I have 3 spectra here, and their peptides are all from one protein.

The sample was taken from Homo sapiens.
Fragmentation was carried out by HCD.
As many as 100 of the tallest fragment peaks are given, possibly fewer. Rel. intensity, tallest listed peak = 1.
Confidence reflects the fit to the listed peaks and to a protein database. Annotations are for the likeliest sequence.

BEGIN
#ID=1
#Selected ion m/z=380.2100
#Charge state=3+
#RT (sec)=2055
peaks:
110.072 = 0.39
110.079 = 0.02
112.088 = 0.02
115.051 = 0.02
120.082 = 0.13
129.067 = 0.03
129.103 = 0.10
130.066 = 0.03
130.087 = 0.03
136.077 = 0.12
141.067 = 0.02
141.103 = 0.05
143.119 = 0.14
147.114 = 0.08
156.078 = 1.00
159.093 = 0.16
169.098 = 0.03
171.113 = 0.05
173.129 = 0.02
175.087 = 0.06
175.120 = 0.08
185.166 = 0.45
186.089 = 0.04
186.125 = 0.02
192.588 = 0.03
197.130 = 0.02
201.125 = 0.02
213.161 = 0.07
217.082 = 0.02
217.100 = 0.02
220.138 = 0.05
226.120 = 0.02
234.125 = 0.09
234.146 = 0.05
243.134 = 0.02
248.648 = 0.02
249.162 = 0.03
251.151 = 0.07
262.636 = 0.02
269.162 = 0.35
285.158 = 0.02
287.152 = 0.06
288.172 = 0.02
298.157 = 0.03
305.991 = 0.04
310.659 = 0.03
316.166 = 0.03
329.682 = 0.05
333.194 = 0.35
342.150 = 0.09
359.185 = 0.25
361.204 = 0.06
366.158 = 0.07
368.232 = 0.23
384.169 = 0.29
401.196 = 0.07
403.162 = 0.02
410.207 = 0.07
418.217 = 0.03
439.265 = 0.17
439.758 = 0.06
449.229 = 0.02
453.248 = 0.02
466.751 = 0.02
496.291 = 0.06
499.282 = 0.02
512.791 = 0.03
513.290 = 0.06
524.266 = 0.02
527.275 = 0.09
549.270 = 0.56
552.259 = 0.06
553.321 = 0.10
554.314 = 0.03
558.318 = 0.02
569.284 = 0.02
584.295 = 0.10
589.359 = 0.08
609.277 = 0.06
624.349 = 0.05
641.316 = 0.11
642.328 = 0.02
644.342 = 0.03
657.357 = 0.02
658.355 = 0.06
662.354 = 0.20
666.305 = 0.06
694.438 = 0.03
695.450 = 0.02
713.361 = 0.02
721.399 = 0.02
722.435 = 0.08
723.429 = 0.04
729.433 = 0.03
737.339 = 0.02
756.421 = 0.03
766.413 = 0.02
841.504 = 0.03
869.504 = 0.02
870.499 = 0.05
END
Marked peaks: 156.08 = y1 | 269.16 = y2 | 368.23 = y3 | 439.27 = y4 | 220.14 = y4^2 | 496.29 = y5 | 248.65 = y5^2 | 624.35 = y7 | 721.40 = y8 | 361.20 = y8^2 | 512.79 = y10^2 | 418.22 = b3 | 251.15 = y2-18 | 401.20 = b3-17 | 569.28 = b5-17 | 234.13 = a2 | 186.09 = int(AGG) | 226.12 = int(PAG) | 285.16 = int(GGAV) | 453.25 = int(PAGGAV) | 110.07 = Imm-H | 112.09 = Imm-R-17 | 120.08 = Imm-F
Shortlist:
1. NFRPAGGAVLH | high

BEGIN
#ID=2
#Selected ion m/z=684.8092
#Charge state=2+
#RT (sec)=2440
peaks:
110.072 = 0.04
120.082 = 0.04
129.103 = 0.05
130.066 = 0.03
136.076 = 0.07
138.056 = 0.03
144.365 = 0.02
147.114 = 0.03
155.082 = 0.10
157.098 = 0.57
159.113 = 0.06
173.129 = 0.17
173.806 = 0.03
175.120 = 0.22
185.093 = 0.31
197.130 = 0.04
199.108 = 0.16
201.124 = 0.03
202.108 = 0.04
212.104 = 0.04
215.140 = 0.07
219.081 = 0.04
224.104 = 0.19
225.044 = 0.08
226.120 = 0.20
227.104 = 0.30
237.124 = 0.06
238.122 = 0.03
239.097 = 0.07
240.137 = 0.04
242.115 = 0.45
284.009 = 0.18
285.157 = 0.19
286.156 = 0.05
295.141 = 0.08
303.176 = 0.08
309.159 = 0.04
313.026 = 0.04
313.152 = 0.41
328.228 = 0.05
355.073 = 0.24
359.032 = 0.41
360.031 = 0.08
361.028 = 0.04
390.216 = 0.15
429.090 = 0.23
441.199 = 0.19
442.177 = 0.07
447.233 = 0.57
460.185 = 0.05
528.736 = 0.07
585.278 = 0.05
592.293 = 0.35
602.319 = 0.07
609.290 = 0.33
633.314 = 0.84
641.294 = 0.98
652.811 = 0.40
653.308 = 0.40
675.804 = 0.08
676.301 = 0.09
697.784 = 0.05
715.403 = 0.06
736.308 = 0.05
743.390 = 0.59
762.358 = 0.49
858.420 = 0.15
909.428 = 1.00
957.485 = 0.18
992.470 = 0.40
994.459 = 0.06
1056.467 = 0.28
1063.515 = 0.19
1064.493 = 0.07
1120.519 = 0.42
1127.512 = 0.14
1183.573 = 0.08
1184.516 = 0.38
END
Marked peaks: 175.12 = y1 | 303.18 = y2 | 390.22 = y3 | 447.23 = y4 | 633.31 = y5 | 762.36 = y6 | 909.43 = y7 | 1056.47 = y8 | 528.74 = y8^2 | 1127.51 = y9 | 1184.52 = y10 | 641.29 = y11^2 | 185.09 = b2 | 242.12 = b3 | 313.15 = b4 | 460.19 = b5 | 736.31 = b7 | 286.16 = y2-17 | 992.47 = y8-64 | 1120.52 = y10-64 | 609.29 = y11-64^2 | 224.10 = b3-18 | 295.14 = b4-18 | 442.18 = b5-18 | 157.10 = a2 | 285.16 = a4 | 652.81 = precursor-64^2 | 675.80 = precursor-18^2 | 676.30 = precursor-17^2 | 155.08 = int(PG) | 219.08 = int(AM(ox)) | 226.12 = int(PGA) | 120.08 = Imm-F | 653.31 = precursor-64^2 13C
Shortlist:
1. SPGAM(ox)FEWGSQR | very high

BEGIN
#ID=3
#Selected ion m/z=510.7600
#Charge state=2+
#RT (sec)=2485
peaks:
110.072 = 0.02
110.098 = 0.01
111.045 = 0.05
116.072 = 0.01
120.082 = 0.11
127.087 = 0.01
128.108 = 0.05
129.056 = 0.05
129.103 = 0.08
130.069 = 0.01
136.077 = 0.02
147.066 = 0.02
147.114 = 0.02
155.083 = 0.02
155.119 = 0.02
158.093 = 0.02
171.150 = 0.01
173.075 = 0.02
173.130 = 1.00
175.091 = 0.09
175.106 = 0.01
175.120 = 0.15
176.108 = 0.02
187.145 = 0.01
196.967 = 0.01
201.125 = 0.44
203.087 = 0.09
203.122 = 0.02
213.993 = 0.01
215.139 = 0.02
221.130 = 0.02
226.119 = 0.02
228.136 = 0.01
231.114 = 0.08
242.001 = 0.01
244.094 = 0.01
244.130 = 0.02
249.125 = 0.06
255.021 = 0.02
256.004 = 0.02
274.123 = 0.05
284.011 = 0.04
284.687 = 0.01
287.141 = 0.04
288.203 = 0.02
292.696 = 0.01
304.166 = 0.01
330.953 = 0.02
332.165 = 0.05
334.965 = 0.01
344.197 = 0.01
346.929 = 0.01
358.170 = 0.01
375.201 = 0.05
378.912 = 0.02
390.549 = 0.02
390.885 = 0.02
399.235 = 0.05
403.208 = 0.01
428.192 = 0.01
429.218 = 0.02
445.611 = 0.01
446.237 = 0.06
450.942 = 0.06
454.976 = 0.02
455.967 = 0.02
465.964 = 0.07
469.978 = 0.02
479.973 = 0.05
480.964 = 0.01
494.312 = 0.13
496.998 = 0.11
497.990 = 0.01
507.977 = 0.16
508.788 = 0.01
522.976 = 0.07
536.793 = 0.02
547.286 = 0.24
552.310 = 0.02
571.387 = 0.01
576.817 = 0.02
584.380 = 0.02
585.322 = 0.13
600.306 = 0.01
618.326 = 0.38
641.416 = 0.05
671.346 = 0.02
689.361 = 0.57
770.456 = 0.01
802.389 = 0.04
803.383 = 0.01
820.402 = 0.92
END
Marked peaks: 175.12 = y1 | 304.17 = y2 | 375.20 = y3 | 446.24 = y4 | 547.29 = y5 | 618.33 = y6 | 689.36 = y7 | 820.40 = y8 | 201.13 = b2 | 332.17 = b3 | 403.21 = b4 | 158.09 = y1-17 | 287.14 = y2-17 | 358.17 = y3-17 | 429.22 = y4-17 | 600.31 = y6-18 | 671.35 = y7-18 | 802.39 = y8-18 | 803.38 = y8-17 | 173.13 = a2 | 175.09 = int(MA-28) | 203.09 = int(MA) | 226.12 = int(AAT-18) | 244.13 = int(AAT) | 274.12 = int(MAA)
Shortlist:
1. TVMAATAAER | high

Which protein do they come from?
Protein rogdi homolog (ROGDI, Q9GZN7).

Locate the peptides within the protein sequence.
TVMAATAAER (3-12), NFRPAGGAVLH (216-226), SPGAMFEWGSQR (227-238).

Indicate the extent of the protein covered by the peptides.
In residues: 33 of 287, or 11%.